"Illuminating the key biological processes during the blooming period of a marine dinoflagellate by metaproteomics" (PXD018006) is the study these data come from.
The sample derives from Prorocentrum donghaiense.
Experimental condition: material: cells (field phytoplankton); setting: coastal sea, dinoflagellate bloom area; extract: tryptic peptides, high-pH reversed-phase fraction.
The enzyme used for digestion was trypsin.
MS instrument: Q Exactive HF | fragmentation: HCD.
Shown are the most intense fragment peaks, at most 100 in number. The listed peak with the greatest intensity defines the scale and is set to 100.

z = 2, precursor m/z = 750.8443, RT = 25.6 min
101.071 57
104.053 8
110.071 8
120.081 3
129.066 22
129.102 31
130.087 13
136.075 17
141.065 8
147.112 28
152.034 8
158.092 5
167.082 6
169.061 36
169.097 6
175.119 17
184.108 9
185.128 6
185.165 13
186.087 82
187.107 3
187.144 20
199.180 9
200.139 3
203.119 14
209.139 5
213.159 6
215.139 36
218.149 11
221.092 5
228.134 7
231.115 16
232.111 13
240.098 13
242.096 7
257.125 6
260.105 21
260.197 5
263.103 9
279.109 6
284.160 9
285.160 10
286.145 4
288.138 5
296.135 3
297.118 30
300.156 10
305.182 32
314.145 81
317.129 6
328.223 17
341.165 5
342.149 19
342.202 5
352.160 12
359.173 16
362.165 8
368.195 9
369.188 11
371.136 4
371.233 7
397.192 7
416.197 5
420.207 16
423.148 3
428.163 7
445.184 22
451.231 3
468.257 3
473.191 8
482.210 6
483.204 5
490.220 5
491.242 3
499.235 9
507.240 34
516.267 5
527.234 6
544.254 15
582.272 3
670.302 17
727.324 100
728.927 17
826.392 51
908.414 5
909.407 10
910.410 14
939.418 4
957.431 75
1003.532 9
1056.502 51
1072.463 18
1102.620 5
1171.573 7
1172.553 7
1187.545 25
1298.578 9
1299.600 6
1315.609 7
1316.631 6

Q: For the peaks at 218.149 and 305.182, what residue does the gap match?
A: The interval measures 87.033 and matches serine (S), residue mass 87.032.

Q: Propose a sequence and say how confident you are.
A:
- GQQMVMVGYSDSAK - very high, 99%

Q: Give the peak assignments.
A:
147.112,y1
218.149,y2
305.182,y3
420.207,y4
507.240,y5
670.302,y6
727.324,y7
826.392,y8
957.431,y9
1056.502,y10
1187.545,y11
1315.609,y12
186.087,b2
314.145,b3
445.184,b4
544.254,b5
129.102,y1-H2O
130.087,y1-NH3
200.139,y2-H2O
939.418,y9-H2O
1298.578,y12-NH3
169.061,b2-NH3
296.135,b3-H2O
297.118,b3-NH3
428.163,b4-NH3
158.092,a2
203.119,int MV-CO
221.092,int GY
231.115,int MV
232.111,int QM-CO
257.125,int QQ
260.105,int QM
288.138,int MVG
359.173,int QMV
423.148,int GYSD
101.071,immonium Q
104.053,immonium M
136.075,immonium Y

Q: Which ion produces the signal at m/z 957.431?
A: Identity of m/z 957.431: y9 - the last 9 residues (MVGYSDSAK), charge 1+.

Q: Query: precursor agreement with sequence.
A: Calc. m/z 750.8447, error -0.5 ppm.